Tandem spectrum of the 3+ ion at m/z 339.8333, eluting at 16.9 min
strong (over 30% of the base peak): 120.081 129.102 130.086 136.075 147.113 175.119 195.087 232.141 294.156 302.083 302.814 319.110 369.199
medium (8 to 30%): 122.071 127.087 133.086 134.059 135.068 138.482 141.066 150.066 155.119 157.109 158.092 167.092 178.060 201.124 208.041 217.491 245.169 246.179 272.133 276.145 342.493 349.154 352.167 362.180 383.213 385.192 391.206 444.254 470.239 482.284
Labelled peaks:
m/z 147.113: y1
m/z 246.179: y2
m/z 195.087: b2
m/z 294.156: b3
m/z 391.206: b4
m/z 129.102: y1-H2O
m/z 130.086: y1-NH3
m/z 276.145: b3-H2O
m/z 167.092: a2
Assignment: GHVPM[Oxidation]SM[Oxidation]VK
Match probability: 99%
Other candidates: none found
Elemental formula: C42H72N12O13S2
Monoisotopic mass: 1016.4783 Da
Share of listed intensity explained: 29%
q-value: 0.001
Measured neutral mass: 1016.478 Da
Order taken from the database: G1-H2, M5-M7

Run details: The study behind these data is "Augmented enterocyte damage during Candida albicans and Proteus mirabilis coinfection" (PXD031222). Species in the dataset: Candida albicans and Proteus mirabilis HI4320. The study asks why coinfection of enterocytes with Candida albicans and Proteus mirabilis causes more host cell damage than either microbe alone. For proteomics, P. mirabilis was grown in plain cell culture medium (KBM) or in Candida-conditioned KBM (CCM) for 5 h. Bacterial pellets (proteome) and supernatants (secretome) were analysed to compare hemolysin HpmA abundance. The sample: strain: HI4320; medium: KBM cell culture medium; treatment: none (unconditioned medium); time: 5 h. The protein sample was treated with trypsin for digestion. What were the spectra measured on? Q Exactive HF.